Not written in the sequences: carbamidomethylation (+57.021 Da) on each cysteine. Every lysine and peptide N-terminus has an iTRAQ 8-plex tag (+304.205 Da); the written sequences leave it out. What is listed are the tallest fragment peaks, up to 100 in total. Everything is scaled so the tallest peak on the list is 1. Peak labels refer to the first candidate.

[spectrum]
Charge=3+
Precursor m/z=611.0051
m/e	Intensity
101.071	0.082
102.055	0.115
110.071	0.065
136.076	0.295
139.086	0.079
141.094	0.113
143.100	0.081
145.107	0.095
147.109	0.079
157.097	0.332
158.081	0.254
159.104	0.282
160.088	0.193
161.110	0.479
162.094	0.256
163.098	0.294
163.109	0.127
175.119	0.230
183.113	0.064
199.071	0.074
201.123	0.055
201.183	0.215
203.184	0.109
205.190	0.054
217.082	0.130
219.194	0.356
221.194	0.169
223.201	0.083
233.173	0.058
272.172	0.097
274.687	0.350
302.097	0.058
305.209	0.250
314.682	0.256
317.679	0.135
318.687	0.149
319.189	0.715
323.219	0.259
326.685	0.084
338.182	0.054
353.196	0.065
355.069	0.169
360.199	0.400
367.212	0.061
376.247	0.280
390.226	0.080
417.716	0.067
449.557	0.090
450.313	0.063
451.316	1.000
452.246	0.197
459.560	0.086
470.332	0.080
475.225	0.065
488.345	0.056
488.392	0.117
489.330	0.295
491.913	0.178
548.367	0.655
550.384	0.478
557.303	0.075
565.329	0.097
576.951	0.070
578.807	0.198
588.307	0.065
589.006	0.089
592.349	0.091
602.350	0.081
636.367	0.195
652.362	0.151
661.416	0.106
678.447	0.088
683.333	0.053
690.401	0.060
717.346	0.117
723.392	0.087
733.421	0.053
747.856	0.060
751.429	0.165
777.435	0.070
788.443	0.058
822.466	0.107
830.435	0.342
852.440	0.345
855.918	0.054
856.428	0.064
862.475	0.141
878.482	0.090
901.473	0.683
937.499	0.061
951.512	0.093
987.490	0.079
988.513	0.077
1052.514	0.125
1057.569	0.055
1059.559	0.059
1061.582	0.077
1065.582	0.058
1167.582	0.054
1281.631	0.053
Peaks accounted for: 451.316: y1 | 550.384: y2 | 305.209: intact tag | 452.246: b1 | 751.429: b4 | 652.362: b3 | 1052.514: b7 | 822.466: b5 | 661.416: y3-NH3 | 565.329: b2 | 678.447: y3 | 101.071: Imm-Q | 937.499: b6 | 733.421: b4-H2O | 1281.631: b9
Shortlist: {"M[+15.9949]ISVADDTQVK": "99%"}
Molecular formula: C64[13C]14H135N19[15N]2O26S | Monoisotopic mass: 1830.0018 Da | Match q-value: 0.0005 | From protein: Uncharacterized protein (Rab2, B7G5M5) | Residues: 47-57 | Organism: Phaeodactylum tricornutum | Order not shown by the fragments: none

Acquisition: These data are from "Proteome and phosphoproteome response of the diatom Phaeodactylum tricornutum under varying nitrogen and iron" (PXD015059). Organism: Phaeodactylum tricornutum. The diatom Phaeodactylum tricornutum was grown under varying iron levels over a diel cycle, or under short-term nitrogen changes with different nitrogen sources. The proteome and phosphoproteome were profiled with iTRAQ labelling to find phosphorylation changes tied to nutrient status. Experimental condition: material: cells. Protease: trypsin. Instrument | LTQ Orbitrap Velos.